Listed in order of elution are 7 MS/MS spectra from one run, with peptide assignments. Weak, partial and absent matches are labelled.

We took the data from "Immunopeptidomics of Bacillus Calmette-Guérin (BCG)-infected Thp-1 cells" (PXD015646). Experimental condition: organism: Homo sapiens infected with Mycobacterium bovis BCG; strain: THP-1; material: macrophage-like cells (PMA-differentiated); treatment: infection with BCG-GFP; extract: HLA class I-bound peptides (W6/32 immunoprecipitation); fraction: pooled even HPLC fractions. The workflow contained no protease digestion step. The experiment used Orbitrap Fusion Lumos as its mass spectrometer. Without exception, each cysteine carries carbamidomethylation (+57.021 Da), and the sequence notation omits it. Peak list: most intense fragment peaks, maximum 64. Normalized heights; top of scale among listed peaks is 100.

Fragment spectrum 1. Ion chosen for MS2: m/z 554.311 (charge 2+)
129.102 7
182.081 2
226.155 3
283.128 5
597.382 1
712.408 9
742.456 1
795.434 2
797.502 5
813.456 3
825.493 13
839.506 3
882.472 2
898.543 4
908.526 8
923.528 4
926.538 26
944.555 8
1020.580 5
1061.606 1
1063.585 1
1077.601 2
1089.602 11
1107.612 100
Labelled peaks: no ion series assigned
Match: unassigned

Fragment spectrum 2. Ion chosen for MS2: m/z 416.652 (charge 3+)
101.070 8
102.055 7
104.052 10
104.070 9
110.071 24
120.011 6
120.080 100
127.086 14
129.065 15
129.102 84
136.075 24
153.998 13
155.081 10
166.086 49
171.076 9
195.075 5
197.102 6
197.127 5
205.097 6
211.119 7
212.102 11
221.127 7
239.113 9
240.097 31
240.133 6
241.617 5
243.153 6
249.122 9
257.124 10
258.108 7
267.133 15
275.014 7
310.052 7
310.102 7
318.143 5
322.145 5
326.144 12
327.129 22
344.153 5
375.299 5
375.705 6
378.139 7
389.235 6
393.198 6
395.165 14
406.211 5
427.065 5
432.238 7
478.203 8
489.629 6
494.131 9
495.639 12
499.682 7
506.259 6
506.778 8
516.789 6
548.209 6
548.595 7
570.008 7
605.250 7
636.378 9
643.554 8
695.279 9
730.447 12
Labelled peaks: no ion series assigned
Match: no reliable match

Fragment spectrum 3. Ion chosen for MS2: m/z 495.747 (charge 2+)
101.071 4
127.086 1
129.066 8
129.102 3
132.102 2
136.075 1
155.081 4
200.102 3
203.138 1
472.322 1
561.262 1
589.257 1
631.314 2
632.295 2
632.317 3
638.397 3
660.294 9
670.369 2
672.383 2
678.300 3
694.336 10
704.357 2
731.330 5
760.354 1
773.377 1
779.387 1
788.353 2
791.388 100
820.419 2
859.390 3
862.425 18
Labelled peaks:
132.102,y1
203.138,y2
704.357,y9
791.388,y10
862.425,y11
129.066,b2
200.102,b3
660.294,b9
731.330,b10
788.353,b11
859.390,b12
773.377,y10-H2O
101.071,a2
632.295,a9
760.354,a11
Match: GAASAASSGAGAL [medium, 75%]; alternatively QASSPPYGAL [very low, 15%]

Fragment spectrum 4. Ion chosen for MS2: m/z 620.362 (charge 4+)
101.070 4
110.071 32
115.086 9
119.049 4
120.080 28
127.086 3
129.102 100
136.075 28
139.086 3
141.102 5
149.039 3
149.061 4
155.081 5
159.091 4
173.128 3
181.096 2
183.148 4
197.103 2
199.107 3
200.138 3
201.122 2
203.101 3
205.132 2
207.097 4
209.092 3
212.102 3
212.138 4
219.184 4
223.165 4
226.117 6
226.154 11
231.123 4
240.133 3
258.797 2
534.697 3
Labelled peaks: no ion series assigned
Match: no reliable match

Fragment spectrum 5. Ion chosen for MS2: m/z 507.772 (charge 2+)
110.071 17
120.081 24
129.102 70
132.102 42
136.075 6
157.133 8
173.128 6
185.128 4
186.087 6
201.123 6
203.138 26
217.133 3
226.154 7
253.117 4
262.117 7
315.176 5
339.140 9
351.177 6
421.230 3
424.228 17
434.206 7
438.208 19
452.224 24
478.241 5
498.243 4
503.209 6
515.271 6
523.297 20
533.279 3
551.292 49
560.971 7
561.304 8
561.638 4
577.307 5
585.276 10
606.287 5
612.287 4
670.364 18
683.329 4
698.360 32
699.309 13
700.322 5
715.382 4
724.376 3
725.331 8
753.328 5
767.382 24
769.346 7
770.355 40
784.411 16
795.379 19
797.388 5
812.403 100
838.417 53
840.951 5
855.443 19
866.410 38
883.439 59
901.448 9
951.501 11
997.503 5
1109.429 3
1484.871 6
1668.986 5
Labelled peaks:
132.102,y1
203.138,y2
901.448,y8
201.123,b2
452.224,b4
551.292,b5
698.360,b6
812.403,b7
883.439,b8
185.128,y2-H2O
797.388,y7-NH3
533.279,b5-H2O
795.379,b7-NH3
866.410,b8-NH3
173.128,a2
424.228,a4
523.297,a5
670.364,a6
784.411,a7
855.443,a8
186.087,int NA
262.117,int FN
339.140,int SNH
351.177,int NHV
438.208,int SNHV
498.243,int NHVF
110.071,imm H
120.081,imm F
Match: LSNHVFNAL [high, 98%]
Molecular formula: C46H71N13O13 | Calculated mass: 1013.5294 Da | Intensity explained: 62% | Bonds covered: 7 of 8

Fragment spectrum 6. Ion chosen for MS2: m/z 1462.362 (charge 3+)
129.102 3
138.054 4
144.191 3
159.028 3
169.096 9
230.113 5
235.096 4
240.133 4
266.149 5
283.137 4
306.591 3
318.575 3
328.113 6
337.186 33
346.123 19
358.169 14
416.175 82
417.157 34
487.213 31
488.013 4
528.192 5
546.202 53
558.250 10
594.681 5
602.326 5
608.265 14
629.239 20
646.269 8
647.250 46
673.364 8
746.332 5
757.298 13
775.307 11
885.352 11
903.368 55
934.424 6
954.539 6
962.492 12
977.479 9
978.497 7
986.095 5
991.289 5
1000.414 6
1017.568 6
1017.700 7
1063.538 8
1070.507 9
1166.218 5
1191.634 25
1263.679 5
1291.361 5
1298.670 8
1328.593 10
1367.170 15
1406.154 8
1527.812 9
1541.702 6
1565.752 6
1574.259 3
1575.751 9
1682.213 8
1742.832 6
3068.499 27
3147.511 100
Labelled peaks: no ion series assigned
Match: no confident match

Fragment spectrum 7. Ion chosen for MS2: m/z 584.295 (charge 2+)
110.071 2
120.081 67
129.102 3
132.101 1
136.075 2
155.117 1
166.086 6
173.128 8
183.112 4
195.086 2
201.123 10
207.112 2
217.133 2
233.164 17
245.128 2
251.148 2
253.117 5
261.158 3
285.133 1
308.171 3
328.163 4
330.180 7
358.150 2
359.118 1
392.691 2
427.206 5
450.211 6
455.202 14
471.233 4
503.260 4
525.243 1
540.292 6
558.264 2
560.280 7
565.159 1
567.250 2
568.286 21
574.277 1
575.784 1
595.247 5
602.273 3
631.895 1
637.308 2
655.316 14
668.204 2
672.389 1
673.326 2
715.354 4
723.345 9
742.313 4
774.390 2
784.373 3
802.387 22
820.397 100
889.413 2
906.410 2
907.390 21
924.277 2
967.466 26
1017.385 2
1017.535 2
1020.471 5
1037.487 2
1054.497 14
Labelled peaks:
166.086,y1
253.117,y2
503.260,y4
560.280,y5
723.345,y6
820.397,y7
967.466,y8
1054.497,y9
201.123,b2
802.387,b7
183.112,b2-H2O
330.180,b3-H2O
784.373,b7-H2O
392.691,b7-H2O^2
173.128,a2
774.390,a7
575.784,precursor-NH3^2
195.086,int GH
217.133,int FP-CO
245.128,int FP
251.148,int HL
308.171,int GHL
358.150,int YGH
455.202,int PYGH
471.233,int YGHL
568.286,int PYGHL
655.316,int PYGHLS
110.071,imm H
120.081,imm F
136.075,imm Y
Match: LSFPYGHLSF [high, 99%]
Molecular formula: C58H78N12O14 | Calculated mass: 1166.5760 Da | Intensity explained: 75% | Bonds covered: 9 of 9